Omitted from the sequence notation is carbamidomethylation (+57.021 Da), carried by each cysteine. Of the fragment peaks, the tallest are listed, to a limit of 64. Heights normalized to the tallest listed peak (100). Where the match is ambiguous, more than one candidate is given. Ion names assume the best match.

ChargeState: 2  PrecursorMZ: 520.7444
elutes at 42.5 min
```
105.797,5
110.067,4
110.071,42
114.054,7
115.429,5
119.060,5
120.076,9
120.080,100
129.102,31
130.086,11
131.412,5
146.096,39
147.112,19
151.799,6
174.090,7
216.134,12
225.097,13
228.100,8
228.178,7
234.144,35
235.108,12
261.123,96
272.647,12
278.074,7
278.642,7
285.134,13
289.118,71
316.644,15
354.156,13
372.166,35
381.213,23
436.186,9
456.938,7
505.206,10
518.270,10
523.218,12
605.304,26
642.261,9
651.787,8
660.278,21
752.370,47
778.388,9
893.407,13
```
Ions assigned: {"H immonium": 110.071, "F immonium": 120.080, "y1-H2O": 129.102, "y1-NH3": 130.086, "a1": 146.096, "y1": 147.112, "b1": 174.090, "y2-H2O": 216.134, "SH internal": 225.097, "y2": 234.144, "FS internal": 235.108, "a2": 261.123, "HF internal": 285.134, "b2": 289.118, "FSH-H2O internal": 354.156, "FSH internal": 372.166, "y3": 381.213, "b3": 436.186, "b4-H2O": 505.206, "y4": 518.270, "b4": 523.218, "y5": 605.304, "b5-H2O": 642.261, "b5": 660.278, "y6": 752.370}
Match: (+26.02)-FDFSHFSK
Estimated probability: 85%
Modified residues: an acetaldehyde adduct on the N-terminus
Theoretical neutral mass: 1039.4763 Da
Precursor error: -2.0 ppm
Matched intensity: 84%
Backbone bonds with an ion: 7 of 7
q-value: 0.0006
Taxon: Flavobacterium johnsoniae
Neutral mass: 1039.474 Da
Residues the ladder does not order: none

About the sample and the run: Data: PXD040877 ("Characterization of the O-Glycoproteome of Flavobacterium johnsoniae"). Species: Flavobacterium johnsoniae UW101. Experimental condition: strain: UW101; extract: SDS-PAGE gel bands, trypsin digest. The protease here was trypsin. Instrument = Orbitrap Fusion Lumos.